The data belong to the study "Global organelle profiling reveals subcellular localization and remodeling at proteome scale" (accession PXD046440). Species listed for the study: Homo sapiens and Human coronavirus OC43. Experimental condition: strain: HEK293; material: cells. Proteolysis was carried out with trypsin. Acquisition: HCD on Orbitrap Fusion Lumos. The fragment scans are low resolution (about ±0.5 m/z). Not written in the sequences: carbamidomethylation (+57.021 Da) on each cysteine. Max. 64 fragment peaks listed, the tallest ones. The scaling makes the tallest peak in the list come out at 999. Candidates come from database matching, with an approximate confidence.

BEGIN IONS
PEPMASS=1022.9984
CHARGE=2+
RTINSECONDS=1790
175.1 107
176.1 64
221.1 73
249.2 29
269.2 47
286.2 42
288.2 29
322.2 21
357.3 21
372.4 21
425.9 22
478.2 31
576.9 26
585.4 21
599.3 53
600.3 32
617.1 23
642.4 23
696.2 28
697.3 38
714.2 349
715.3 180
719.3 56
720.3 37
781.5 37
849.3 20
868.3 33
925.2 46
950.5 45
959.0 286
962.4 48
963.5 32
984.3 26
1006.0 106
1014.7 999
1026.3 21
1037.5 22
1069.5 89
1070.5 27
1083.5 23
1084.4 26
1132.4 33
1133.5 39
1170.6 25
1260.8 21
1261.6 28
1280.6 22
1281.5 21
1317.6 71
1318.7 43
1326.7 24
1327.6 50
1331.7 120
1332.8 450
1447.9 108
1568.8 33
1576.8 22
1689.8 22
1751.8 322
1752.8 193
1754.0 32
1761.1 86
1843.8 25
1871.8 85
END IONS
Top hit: ERALEDAQAVNEQLSSER
Estimated confidence: secure
Molecular formula: C82H137N27O34
Share of listed intensity explained: 24%
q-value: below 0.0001
Source protein: Centrosomal protein of 131 kDa (CEP131, Q9UPN4)
Protein positions: 976-993
Protein's organism: Homo sapiens
Neutral mass: 2043.982 Da
Order not fixed by the main ion series: E1-A3, L4-E5, A7-Q8, N11-E12, Q13-L14, S15-E17
What each peak is: 175.1 is y1+; 478.2 is y4+; 719.3 is y6+; 962.4 is y8+; 1132.4 is y10+; 1331.7 is y12+; 357.3 is b3+; 599.3 is b5+; 714.2 is b6+; 984.3 is b9+; 1083.5 is b10+; 1326.7 is b12+; 269.2 is b2-NH3+; 696.2 is b6-H2O+; 697.3 is b6-NH3+; 715.3 is b6+ isotope; 963.5 is y8+ isotope